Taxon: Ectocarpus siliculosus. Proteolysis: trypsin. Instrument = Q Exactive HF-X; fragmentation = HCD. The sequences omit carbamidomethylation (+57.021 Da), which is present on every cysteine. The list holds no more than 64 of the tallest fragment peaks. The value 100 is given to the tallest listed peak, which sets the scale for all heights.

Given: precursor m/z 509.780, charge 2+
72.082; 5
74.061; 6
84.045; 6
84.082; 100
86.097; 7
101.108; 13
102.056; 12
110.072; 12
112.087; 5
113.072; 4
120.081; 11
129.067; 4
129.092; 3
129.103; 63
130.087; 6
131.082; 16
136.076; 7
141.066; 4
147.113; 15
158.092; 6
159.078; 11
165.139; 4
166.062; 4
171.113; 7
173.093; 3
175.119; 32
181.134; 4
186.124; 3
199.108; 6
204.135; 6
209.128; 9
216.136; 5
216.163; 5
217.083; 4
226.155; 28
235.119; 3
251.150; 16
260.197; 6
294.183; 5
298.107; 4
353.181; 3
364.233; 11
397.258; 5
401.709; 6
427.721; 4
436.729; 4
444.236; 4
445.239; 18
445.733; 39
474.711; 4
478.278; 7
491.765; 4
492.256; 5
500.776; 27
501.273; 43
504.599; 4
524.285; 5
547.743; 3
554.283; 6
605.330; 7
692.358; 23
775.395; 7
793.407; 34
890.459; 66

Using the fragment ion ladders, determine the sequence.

Neutral precursor mass: 1017.545 Da, from m/z 509.780 at charge 2+.

With water plus a proton (19.018) as the starting point, the y ladder from the C-terminus reads:
y1 175.119: +156.101 = R
y ion 605.330: +430.211 = an unread stretch
y ion 692.358: +87.028 = S
y ion 793.407: +101.049 = T
y ion 890.459: +97.052 = P
Remainder from the last y ion to MH+: 128.09 = K

Starting from a proton (1.007), the b series reads from the N-terminus:
b2 226.155: +225.148 = perhaps K + P (order unknown)
b ion 501.273: +275.118 = perhaps F + Q, or K + M(+15.99) (order unknown)

Given the precursor mass, the b ion at 501.273 and the y ion at 605.330 break bonds that are 87.04 apart: S
Given the precursor mass, the b ion at 501.273 and the y ion at 175.119 break bonds that are 343.17 apart: an unread stretch

What the steps support is KPTSS[gap 343.17]R; they leave the rest open.

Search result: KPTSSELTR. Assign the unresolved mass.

ELT weighs 343.174, for the gap of 343.17.
The whole peptide comes to 1017.545 Da, against 1017.545 measured.

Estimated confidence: confident
Fragment assignments: 175.119 (y1) | 605.330 (y5) | 692.358 (y6) | 793.407 (y7) | 890.459 (y8) | 445.733 (y8^2+) | 226.155 (b2) | 501.273 (b5) | 158.092 (y1-NH3) | 775.395 (y7-H2O) | 436.729 (y8-H2O^2+) | 209.128 (b2-NH3) | 199.108 (b4-NH3^2+) | 101.108 (a1) | 500.776 (precursor-H2O^2+) | 217.083 (internal-SE) | 74.061 (immonium T) | 84.045 (immonium E-H2O) | 84.082 (immonium K-NH3) | 86.097 (immonium L/I) | 102.056 (immonium E) | 112.087 (immonium R-NH3)